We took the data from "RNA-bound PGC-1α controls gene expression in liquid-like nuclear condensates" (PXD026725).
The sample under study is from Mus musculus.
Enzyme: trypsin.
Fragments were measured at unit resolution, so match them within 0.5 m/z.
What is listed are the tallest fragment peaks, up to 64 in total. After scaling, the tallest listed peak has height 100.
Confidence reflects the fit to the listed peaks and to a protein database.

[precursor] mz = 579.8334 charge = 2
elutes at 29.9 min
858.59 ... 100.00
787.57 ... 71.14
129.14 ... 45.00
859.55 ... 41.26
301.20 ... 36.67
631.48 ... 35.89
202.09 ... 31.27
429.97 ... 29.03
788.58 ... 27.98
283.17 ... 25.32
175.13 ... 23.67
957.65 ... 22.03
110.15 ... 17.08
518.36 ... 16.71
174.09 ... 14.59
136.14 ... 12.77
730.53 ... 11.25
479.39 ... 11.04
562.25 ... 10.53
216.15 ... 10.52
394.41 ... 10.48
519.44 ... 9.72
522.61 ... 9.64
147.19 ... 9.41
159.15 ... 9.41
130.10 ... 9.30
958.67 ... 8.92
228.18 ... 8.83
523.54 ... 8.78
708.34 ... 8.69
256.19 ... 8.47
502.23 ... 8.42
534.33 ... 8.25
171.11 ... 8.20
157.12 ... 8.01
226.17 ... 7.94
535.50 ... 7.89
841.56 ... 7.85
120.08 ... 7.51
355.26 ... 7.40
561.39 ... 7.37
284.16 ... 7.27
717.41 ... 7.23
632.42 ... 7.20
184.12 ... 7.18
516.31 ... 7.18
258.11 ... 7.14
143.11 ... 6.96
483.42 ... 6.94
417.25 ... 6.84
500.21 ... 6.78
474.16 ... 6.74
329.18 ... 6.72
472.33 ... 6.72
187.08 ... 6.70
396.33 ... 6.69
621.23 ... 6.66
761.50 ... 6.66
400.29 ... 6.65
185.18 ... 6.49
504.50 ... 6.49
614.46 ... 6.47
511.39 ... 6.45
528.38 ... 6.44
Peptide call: NSVAGVLTNKR (near certain)
PTMs: none
Molecular formula: C48H87N17O16
Calculated mass: 1157.6517 Da
Error: +0.5 ppm
Backbone bonds with an ion: 8 of 10
From protein: Zinc finger C2HC domain-containing protein 1A (Zc2hc1a, Q8BJH1)
Residues the ladder does not order: N1-S2, N9-K10
What each peak is:
mz,ion
157.12,y(1)-H2O
174.09,a(2)
175.13,y(1)
184.12,b(2)-H2O
202.09,b(2)
283.17,b(3)-H2O
301.20,b(3)
355.26,b(4)-NH3
394.41,y(7)++
400.29,y(3)-NH3
417.25,y(3)
429.97,y(8)++
479.39,y(9)++
511.39,b(6)-NH3
518.36,y(4)
528.38,b(6)
614.46,y(5)-NH3
631.48,y(5)
632.42,y(5) M+1
730.53,y(6)
787.57,y(7)
788.58,y(7) M+1
841.56,y(8)-NH3
858.59,y(8)
859.55,y(8) M+1
957.65,y(9)
958.67,y(9) M+1